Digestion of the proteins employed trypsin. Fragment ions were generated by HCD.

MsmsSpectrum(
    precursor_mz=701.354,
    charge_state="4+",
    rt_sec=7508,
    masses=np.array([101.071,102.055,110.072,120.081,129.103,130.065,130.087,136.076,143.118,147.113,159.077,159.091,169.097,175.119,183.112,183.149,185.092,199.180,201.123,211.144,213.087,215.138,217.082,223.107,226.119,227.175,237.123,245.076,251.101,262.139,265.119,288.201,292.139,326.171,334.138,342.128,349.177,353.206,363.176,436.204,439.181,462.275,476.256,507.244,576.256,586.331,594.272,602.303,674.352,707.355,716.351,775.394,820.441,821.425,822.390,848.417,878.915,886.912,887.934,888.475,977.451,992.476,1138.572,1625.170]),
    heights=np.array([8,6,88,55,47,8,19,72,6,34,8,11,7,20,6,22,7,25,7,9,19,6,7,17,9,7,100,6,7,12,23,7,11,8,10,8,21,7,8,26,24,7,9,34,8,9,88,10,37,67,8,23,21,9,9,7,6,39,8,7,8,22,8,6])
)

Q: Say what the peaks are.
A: y1+ +K = 147.113, y2+ +D = 262.139, y4+ +SS = 436.204, y5+ +A = 507.244, y6+ +S = 594.272, y7+ +I = 707.355, y8+ +I = 820.441, b2+ +LP = 211.144, b5+ +GHA = 476.256, b9+ = 848.417, b14++ = 716.351, b16++ +PD = 822.390, b17++ +E = 886.912, y1-H2O+ = 129.103, y1-NH3+ = 130.087, y6-H2O+ = 576.256, b7-H2O+ = 602.303, a2+ = 183.149, int. SA = 159.077, int. SI-H2O = 183.112, int. PD-CO = 185.092, int. II-CO = 199.180, int. SI = 201.123, int. PD = 213.087, int. N(deam)E-CO = 217.082, int. II = 227.175, int. N(deam)E = 245.076, int. PGH = 292.139, int. PDE = 342.128, int. PGHA = 363.176, int. PDEP = 439.181, E immonium = 102.055, H immonium = 110.072, F immonium = 120.081

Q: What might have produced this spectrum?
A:
1. LPGHAGSIN(deam)EVAFHPDEPIIISASSDK	very strong

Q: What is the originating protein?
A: U5 small nuclear ribonucleoprotein 40 kDa protein (SNRNP40, Q96DI7), residues 323 to 349.

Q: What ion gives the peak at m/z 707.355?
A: At m/z 707.355 the ion is y7+, which denotes the last 7 residues (ISASSDK), charge 1+.